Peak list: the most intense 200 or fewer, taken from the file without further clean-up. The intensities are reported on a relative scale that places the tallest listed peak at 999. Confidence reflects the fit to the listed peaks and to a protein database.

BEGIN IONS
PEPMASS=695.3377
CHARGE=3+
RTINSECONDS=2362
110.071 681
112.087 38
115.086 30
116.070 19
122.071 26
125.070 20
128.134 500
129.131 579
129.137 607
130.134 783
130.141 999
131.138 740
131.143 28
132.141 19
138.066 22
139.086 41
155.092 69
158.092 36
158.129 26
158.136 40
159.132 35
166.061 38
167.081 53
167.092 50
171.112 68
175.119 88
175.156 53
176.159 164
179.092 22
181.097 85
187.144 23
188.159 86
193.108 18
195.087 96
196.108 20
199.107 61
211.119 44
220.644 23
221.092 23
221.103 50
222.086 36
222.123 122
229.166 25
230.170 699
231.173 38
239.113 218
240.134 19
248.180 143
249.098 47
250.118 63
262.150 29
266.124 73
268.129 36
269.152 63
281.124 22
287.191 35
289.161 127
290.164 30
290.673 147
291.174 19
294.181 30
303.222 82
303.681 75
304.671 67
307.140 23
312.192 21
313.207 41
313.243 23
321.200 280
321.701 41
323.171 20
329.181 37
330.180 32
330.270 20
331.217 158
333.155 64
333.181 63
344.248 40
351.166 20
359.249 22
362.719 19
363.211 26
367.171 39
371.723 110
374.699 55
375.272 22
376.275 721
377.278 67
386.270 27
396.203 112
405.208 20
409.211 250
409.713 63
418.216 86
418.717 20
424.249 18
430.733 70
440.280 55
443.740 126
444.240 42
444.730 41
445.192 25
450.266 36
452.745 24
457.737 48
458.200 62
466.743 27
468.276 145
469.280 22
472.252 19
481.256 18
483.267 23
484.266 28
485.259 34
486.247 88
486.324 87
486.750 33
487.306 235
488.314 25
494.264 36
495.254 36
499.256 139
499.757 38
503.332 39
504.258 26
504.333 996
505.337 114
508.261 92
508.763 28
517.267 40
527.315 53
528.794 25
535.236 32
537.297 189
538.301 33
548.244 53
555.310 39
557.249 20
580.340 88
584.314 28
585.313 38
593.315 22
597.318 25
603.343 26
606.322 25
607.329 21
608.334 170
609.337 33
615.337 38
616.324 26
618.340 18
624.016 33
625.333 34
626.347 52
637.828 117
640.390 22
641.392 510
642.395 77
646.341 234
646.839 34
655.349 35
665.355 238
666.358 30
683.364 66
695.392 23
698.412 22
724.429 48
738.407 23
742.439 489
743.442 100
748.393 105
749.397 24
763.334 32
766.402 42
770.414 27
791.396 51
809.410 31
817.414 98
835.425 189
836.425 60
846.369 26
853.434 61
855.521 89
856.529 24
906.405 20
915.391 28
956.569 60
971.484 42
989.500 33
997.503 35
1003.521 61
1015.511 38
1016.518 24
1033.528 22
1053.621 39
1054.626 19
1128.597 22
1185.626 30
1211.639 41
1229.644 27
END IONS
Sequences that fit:
#1 (tmt)-THSAGT(ph)S(ph)PTITHQK(tmt) (prob. 60%)
#2 (tmt)-THS(ph)AGTS(ph)PTITHQK(tmt) (prob. 40%)
Precursor neutral mass: 2082.991 Da
Fragment matches, taking the likeliest candidate: 110.071 is imm H, 128.134 is reporter ion, 129.131 is reporter ion, 129.137 is reporter ion, 130.134 is reporter ion, 130.141 is reporter ion, 131.138 is reporter ion, 131.143 is reporter ion, 132.141 is reporter ion M+1, 171.112 is int PT-CO, 181.097 is int PT-H2O, 199.107 is int PT, 211.119 is int TH-CO, 221.103 is int TH-H2O, 230.170 is cleaved tag, 231.173 is cleaved tag M+1, 239.113 is int TH, 266.124 is int HQ, 269.152 is b3-H2O(2+), 294.181 is int PTI-H2O, 303.222 is a1, 304.671 is b4-H2O(2+), 312.192 is int PTI, 321.200 is y3(2+), 321.701 is y3(2+) M+1, 331.217 is b1, 333.181 is b5-H2O(2+), 359.249 is y1-NH3, 362.719 is y4-H2O(2+), 363.211 is y4-NH3(2+), 367.171 is int THQ, 371.723 is y4(2+), 376.275 is y1, 377.278 is y1 M+1, 440.280 is a2, 450.266 is b2-H2O, 468.276 is b2, 469.280 is b2 M+1, 486.324 is y2-H2O, 487.306 is y2-NH3, 488.314 is y2-NH3 M+1, 504.333 is y2, 505.337 is y2 M+1, 527.315 is y7(2+), 537.297 is b3-H2O, 538.301 is b3-H2O M+1, 555.310 is b3, 608.334 is b4-H2O, 609.337 is b4-H2O M+1, 626.347 is b4, 641.392 is y3, 642.395 is y3 M+1, 665.355 is b5-H2O, 666.358 is b5-H2O M+1, 683.364 is b5, 724.429 is y4-H2O, 742.439 is y4, 743.442 is y4 M+1, 766.402 is b6-H3PO4, 846.369 is b6-H2O, 855.521 is y5, 856.529 is y5 M+1, 956.569 is y6, 1053.621 is y7, 1054.626 is y7 M+1

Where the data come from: The material is from Homo sapiens. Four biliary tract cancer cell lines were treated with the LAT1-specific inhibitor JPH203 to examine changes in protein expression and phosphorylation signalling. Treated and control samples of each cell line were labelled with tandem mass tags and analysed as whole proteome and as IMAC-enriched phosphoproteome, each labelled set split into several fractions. Sample conditions: strain: KKU-100; material: biliary tract cancer cells; extract: IMAC phosphopeptide enrichment. The sample was digested using trypsin. The mass spectrometer was Q Exactive.